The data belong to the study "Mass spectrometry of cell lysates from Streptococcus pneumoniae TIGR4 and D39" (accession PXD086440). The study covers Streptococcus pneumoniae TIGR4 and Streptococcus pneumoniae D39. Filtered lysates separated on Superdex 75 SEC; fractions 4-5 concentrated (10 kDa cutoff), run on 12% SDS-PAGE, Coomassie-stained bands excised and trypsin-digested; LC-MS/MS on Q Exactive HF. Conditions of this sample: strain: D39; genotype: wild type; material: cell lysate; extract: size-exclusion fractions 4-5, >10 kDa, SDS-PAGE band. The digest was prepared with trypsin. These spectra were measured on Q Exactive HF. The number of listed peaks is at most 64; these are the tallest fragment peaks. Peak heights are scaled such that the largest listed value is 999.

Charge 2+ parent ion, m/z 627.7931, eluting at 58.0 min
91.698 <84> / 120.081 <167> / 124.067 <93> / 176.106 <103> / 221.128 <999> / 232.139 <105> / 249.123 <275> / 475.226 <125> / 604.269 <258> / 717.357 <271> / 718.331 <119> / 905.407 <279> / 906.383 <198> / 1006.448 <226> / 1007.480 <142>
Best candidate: TFTGMLEENGR
Confidence: secure
Close rivals: none
Elemental formula: C52H83N15O19S | Precursor error: +0.5 ppm | Cleavages seen: 6 of 10 | Protein: Oligopeptide transport ATP-binding protein AmiE (amiE, P0A2U8) | Protein positions: 57-67 | Neutral mass: 1253.572 Da | Stretches of unproven order: T1-F2, G4-M5, E8-N9, G10-R11
Identified fragments: 120.081 [F immonium], 221.128 [a2], 232.139 [y2], 249.123 [b2], 475.226 [y4], 604.269 [y5], 717.357 [y6], 905.407 [y8], 1006.448 [y9]